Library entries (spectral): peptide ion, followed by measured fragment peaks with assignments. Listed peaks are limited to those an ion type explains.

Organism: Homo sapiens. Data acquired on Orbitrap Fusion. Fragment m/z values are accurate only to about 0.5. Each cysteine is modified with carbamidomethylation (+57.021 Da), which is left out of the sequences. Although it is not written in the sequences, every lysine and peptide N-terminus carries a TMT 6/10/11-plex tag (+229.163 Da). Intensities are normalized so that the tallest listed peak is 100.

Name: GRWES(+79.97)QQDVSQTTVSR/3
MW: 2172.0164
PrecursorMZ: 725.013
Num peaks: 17
175.1 3 y1
379.7 5 b4++
414.3 10 b5-H3PO4++
478.4 5 b6-H3PO4++
551.7 2 y10-H2O++
563.3 3 y5
591.2 4 b7++
600.3 9 b8-H3PO4++
648.9 4 b8++
692.7 100 precursor-H3PO4+++
698.6 28 b9++
778.3 5 y7
779.3 2 y7 13C
858.2 3 b13-H3PO4++
877.3 5 y8
878.3 3 y8 13C
992.4 2 y9
P(correct): 99%

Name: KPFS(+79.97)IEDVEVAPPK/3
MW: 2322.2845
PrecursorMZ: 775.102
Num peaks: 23
376.2 20 y1
377.3 4 y1 13C
450.9 4 b4-H3PO4++
473.2 7 y2
507.4 5 b5-H3PO4++
552.3 3 y3-H2O
570.3 88 y3
571.3 38 y3 13C
587.3 9 b1
588.4 3 b1 13C
629.5 17 b7-H3PO4++
641.4 29 y4
642.3 12 y4 13C
678.5 22 b7++
728.1 16 b8++
792.7 32 b9++
828.9 59 b11-H3PO4++
842.2 53 b10++
869.5 8 y6
870.5 3 y6 13C
877.9 100 b11++
968.5 6 y7
969.5 3 y7 13C
P(correct): 99%